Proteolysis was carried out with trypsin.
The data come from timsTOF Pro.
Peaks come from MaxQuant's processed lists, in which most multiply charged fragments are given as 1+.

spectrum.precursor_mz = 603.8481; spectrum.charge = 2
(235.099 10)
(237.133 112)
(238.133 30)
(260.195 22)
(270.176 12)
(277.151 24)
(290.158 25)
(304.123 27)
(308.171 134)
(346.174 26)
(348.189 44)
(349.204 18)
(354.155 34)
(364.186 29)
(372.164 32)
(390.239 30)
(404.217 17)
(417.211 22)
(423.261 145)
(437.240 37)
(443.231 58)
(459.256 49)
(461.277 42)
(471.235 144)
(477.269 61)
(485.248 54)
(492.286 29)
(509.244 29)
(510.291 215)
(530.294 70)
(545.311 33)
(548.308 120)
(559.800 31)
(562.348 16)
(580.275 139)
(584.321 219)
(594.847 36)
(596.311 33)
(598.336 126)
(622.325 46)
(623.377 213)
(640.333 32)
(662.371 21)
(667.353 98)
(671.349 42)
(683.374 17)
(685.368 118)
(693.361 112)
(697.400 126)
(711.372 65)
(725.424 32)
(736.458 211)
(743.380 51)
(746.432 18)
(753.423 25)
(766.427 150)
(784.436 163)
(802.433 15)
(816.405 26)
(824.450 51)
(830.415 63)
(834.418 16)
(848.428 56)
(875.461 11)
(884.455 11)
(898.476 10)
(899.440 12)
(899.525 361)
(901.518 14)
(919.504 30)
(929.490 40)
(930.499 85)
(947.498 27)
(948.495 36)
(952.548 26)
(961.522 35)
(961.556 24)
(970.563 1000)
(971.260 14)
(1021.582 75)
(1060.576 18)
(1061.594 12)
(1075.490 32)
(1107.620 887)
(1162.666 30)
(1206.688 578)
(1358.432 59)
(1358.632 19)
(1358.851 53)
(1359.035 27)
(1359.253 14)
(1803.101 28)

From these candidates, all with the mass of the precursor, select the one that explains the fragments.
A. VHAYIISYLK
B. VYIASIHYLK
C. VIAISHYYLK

Answer: A
Ion matches (b and y): 17 for A, 6 for B and 6 for C.

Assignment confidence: very high
Fragment assignments: 237.133: b2, 260.195: y2, 290.158: b3-H2O, 308.171: b3, 346.174: int. ISY-H2O, 348.189: int. AYI, 349.204: b6 2+, 364.186: int. ISY, 372.164: int. HAY, 390.239: int. YII, 423.261: y3, 461.277: int. AYII, 471.235: b4, 477.269: y8-NH3 2+, 485.248: int. HAYI, 492.286: y4-H2O, 510.291: y4, 545.311: y9-H2O 2+, 584.321: b5, 594.847: prec-H2O 2+, 623.377: y5, 697.400: b6, 736.458: y6, 766.427: b7-H2O, 784.436: b7, 899.525: y7, 919.504: a8, 929.490: b8-H2O, 947.498: b8, 952.548: y8-H2O, 970.563: y8, 1060.576: b9, 1107.620: y9, 1206.688: prec